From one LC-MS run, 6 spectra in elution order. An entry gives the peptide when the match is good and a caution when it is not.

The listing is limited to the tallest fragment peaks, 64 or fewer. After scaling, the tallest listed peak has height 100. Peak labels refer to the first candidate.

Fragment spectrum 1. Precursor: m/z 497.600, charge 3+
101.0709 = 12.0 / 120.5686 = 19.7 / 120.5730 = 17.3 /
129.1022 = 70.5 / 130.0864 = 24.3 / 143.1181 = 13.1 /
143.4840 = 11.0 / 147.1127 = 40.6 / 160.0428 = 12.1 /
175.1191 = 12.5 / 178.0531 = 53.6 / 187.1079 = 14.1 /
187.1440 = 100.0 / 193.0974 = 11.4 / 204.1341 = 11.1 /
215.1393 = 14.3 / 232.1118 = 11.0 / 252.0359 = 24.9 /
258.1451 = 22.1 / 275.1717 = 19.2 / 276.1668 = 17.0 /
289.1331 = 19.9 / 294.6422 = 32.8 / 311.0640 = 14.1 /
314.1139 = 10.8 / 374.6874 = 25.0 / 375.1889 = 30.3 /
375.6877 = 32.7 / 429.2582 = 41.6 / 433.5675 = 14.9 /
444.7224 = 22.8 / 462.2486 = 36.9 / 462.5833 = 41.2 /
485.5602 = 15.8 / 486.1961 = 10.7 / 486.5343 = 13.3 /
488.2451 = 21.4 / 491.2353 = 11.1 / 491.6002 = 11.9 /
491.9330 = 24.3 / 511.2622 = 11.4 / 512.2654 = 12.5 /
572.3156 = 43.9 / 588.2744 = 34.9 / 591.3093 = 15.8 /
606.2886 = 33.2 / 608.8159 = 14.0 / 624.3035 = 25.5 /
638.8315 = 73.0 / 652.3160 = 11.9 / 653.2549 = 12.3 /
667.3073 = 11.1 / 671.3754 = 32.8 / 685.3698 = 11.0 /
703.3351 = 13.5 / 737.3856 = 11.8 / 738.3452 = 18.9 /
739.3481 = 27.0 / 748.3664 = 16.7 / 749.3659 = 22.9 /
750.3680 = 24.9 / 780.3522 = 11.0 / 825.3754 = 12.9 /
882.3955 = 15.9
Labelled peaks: 147.1127 (y1 +K), 275.1717 (y2 +Q), 606.2886 (y4 +W(+15.99)E), 638.8315 (y10++), 215.1393 (b2 +TI), 608.8159 (b10++), 129.1022 (y1-H2O), 130.0864 (y1-NH3), 258.1451 (y2-NH3), 588.2744 (y4-H2O), 294.6422 (y4-H2O++), 187.1440 (a2), 491.6002 (precursor-H2O+++), 101.0709 (immonium Q)
Candidate: TIKKDEGIW(+15.99)EQK
ID confidence: 0.40

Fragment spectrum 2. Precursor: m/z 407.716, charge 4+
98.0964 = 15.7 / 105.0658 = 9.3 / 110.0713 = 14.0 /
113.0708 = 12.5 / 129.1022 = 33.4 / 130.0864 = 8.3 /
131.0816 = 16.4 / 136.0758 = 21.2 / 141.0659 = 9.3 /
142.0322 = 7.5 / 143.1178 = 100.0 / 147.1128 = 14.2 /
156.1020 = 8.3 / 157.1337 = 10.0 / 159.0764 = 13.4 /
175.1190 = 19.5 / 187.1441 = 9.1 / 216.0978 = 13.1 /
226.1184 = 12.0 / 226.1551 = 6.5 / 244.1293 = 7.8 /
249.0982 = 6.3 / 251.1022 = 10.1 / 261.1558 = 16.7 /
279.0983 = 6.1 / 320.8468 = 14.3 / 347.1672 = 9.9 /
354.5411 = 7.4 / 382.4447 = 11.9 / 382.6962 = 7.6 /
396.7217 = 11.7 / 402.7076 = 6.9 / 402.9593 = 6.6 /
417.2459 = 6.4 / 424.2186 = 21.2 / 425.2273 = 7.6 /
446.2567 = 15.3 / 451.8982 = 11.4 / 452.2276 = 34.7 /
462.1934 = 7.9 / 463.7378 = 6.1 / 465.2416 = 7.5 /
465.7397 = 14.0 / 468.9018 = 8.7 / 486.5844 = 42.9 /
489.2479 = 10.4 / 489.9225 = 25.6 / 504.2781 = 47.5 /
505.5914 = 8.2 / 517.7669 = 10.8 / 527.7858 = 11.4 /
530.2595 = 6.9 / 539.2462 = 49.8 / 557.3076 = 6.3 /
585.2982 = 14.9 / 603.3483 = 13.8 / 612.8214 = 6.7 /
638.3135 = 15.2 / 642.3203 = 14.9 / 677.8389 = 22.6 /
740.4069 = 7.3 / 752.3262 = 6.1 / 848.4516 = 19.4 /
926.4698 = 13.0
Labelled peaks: 147.1128 (y1 +K), 261.1558 (y2 +N), 131.0816 (y2++), 424.2186 (y3 +Y), 539.2462 (y4 +D), 638.3135 (y5 +V), 848.4516 (y7 +PL), 557.3076 (y9++ +HK), 486.5844 (y12+++ +SQE), 129.1022 (y1-H2O), 130.0864 (y1-NH3), 244.1293 (y2-NH3), 612.8214 (y10-H2O++), 143.1178 (a1), 110.0713 (immonium H), 136.0758 (immonium Y)
Candidate: (+57.02)-LSQEHKPLVDYNK
ID confidence: 0.55
Close rivals: LSQE(+57.02)HKPLVDYNK 0.10; LSQEH(+57.02)KPLVDYNK 0.05
Positional isomers that this scan does not fully resolve.

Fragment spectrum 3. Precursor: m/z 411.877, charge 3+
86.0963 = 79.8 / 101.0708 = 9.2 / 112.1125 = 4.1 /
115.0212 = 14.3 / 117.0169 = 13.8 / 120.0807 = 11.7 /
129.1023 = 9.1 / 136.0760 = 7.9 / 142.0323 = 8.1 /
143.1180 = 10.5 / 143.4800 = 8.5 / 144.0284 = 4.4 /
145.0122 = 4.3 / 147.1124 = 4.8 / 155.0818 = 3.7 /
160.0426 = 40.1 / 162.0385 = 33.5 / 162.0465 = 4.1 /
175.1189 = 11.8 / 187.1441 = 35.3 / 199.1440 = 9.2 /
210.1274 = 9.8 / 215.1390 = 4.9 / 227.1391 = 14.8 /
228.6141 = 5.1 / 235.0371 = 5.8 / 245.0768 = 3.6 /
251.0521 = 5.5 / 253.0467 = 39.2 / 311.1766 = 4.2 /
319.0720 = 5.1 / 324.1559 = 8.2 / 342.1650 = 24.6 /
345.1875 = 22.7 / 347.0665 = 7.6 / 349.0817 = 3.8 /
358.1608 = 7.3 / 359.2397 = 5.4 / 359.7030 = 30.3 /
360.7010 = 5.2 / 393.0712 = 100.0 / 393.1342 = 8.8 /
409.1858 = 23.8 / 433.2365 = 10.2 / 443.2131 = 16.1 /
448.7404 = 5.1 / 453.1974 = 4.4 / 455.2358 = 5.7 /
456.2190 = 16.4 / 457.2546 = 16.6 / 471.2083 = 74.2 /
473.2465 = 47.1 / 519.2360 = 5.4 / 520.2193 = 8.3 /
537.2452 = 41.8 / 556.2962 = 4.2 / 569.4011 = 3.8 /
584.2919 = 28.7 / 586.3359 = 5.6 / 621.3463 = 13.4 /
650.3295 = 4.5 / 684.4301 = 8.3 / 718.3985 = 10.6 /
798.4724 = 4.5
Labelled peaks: 175.1189 (y1 +R), 409.1858 (y3 +SM(+15.99)), 537.2452 (y4 +Q), 650.3295 (y5 +L), 227.1391 (b2 +(+26.02)-LS), 342.1650 (b3 +D), 471.2083 (b4 +E), 584.2919 (b5 +L), 345.1875 (y3-CH4SO), 473.2465 (y4-CH4SO), 519.2360 (y4-H2O), 520.2193 (y4-NH3), 324.1559 (b3-H2O), 453.1974 (b4-H2O), 112.1125 (a1), 199.1440 (a2), 443.2131 (a4), 556.2962 (a5), 358.1608 (int. DEL), 86.0963 (immonium L/I), 101.0708 (immonium Q)
Candidate: (+26.02)-LSDELLQSM(+15.99)R
ID confidence: 0.85

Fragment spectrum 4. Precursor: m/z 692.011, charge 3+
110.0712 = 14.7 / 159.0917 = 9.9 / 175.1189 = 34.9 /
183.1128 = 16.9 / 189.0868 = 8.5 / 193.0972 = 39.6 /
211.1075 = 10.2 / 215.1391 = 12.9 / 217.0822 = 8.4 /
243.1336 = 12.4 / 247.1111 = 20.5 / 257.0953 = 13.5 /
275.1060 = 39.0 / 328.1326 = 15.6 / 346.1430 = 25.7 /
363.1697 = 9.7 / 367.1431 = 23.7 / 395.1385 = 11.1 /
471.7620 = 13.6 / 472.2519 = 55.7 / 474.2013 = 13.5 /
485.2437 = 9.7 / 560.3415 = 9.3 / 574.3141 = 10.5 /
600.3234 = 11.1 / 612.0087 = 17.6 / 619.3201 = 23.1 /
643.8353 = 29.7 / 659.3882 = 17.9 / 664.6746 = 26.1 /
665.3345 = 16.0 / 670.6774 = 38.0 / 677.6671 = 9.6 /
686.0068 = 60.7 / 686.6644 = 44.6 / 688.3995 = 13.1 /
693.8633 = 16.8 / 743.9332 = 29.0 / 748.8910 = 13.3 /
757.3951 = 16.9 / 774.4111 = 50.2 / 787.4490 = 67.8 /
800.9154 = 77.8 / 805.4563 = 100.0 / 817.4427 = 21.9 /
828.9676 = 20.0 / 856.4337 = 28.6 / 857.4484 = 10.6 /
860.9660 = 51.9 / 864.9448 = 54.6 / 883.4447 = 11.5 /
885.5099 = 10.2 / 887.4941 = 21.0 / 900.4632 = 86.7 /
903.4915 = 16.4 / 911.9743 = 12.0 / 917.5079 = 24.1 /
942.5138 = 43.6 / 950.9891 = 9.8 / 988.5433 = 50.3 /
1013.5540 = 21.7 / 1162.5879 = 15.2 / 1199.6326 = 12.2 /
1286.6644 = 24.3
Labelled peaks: 175.1189 (y1 +R), 805.4563 (y6), 942.5138 (y7 +H), 471.7620 (y7++), 1013.5540 (y8 +A), 1199.6326 (y9 +W), 600.3234 (y9++), 1286.6644 (y10 +S), 643.8353 (y10++), 757.3951 (y12++ +QV), 800.9154 (y13++ +S), 864.9448 (y14++ +Q), 900.4632 (y15++ +A), 950.9891 (y16++ +T), 275.1060 (b2 +(+42.01)-MT), 346.1430 (b3 +A), 474.2013 (b4 +Q), 787.4490 (y6-H2O), 748.8910 (y12-NH3++), 856.4337 (y14-NH3++), 257.0953 (b2-H2O), 328.1326 (b3-H2O), 247.1111 (a2), 686.0068 (precursor-H2O+++), 110.0712 (immonium H), 159.0917 (immonium W)
Candidate: (+42.01)-MTAQSQVSWAHPEYIKR
ID confidence: 0.85

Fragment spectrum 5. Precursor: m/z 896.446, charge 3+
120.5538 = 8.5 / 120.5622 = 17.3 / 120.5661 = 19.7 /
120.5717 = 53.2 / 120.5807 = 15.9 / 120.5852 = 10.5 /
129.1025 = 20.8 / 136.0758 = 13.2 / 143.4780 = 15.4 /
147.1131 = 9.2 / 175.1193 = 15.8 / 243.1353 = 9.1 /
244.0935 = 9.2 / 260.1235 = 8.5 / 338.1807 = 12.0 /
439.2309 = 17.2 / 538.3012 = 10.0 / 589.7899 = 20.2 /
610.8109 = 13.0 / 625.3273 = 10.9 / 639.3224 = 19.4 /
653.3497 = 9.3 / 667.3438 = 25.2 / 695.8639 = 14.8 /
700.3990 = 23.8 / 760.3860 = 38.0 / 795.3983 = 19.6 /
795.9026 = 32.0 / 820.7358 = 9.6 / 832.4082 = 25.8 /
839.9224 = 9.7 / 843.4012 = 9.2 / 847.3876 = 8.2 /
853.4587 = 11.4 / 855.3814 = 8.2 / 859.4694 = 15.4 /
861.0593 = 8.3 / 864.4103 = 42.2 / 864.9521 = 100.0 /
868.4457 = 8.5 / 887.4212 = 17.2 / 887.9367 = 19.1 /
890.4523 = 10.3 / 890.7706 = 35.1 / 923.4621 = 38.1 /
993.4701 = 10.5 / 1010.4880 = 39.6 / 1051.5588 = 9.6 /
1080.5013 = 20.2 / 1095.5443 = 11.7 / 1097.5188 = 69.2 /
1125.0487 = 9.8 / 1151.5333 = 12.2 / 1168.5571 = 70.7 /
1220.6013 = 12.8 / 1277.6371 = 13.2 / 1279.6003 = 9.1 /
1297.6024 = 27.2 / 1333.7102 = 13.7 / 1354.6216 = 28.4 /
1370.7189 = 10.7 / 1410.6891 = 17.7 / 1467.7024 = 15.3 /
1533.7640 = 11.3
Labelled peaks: 175.1193 (y1 +R), 338.1807 (y2 +Y), 439.2309 (y3 +T), 538.3012 (y4 +V), 667.3438 (y5 +E), 795.3983 (y6 +Q), 1010.4880 (y8 +NT), 1097.5188 (y9 +S), 1168.5571 (y10 +A), 1297.6024 (y11 +E), 1410.6891 (y12 +I), 589.7899 (b9++), 1277.6371 (b10 +V), 639.3224 (b10++), 695.8639 (b11++ +I), 760.3860 (b12++ +E), 795.9026 (b13++ +A), 1125.0487 (b19++), 993.4701 (y8-NH3), 1080.5013 (y9-NH3), 1151.5333 (y10-NH3), 1279.6003 (y11-H2O), 887.9367 (b15-NH3++), 890.7706 (precursor-NH3+++), 243.1353 (int. EL), 244.0935 (int. DQ), 136.0758 (immonium Y)
Candidate: SK(+57.02)KYELDQEVIEASNTQEVTYR
ID confidence: 0.20
Close rivals: SKK(+57.02)YELDQEVIEASNTQEVTYR 0.20; (+57.02)-SKKYELDQEVIEASNTQEVTYR 0.15; SKKYELDQE(+57.02)VIEASNTQEVTYR 0.05
Positional isomers that this scan does not fully resolve.

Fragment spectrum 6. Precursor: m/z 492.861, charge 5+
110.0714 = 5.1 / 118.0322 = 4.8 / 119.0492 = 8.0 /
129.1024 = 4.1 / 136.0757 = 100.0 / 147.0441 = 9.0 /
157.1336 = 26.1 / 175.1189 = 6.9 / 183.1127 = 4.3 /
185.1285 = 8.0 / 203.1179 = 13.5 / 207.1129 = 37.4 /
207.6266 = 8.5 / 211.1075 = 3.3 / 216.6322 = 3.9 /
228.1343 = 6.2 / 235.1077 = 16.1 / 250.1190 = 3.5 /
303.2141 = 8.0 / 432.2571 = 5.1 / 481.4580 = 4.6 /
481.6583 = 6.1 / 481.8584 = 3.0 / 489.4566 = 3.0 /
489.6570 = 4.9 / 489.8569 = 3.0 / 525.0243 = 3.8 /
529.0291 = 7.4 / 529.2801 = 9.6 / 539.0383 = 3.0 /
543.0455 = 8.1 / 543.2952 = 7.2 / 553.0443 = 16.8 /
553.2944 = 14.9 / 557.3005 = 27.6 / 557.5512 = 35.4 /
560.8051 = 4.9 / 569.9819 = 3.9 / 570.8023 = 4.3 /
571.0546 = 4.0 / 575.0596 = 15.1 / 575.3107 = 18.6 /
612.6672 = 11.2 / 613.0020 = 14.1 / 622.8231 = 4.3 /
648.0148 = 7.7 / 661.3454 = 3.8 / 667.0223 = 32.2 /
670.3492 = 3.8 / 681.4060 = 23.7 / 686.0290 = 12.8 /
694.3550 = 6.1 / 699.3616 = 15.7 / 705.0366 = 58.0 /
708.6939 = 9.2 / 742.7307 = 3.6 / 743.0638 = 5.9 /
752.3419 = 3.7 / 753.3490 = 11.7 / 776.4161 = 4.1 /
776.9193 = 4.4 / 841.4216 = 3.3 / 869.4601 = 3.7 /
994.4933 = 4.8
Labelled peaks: 175.1189 (y1 +R), 303.2141 (y2 +K), 432.2571 (y3 +E), 216.6322 (y3++), 694.3550 (y5 +FD), 994.4933 (y7 +DK(+57.02)), 622.8231 (y9++ +HI), 776.4161 (y12++ +PPL), 569.9819 (y13+++ +R), 612.6672 (y14+++ +Q), 667.0223 (y15+++ +Y), 705.0366 (y16+++ +N), 742.7307 (y17+++ +L), 235.1077 (b2 +YA), 207.6266 (y3-H2O++), 207.1129 (a2), 489.4566 (precursor-NH3^5), 157.1336 (int. AL-CO), 185.1285 (int. AL), 228.1343 (int. LN), 110.0714 (immonium H), 136.0757 (immonium Y), 489.6570 (precursor-NH3^5 13C), 489.8569 (precursor-NH3^5 13C2), 613.0020 (y14+++ 13C), 743.0638 (y17+++ 13C), 776.9193 (y12++ 13C)
Candidate: YALNYQRPPLHIDK(+57.02)FDEKR
ID confidence: 0.50
Close rivals: YALNYQRPPLHID(+57.02)KFDEKR 0.20
Positional isomers that this scan does not fully resolve.

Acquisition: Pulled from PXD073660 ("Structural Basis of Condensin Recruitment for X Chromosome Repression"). The sample under study is from Caenorhabditis elegans. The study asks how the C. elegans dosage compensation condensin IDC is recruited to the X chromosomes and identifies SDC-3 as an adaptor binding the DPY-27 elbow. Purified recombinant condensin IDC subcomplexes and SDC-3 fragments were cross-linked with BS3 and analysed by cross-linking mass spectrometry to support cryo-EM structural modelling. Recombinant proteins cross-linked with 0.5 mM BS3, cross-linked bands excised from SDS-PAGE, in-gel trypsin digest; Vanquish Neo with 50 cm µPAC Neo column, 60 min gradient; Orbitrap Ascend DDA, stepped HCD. Sample conditions: treatment: BS3 cross-linking; dose: 0.5 mM BS3; extract: in-gel trypsin digest of cross-linked bands. Proteolysis: trypsin. The peptides were measured on Orbitrap Ascend.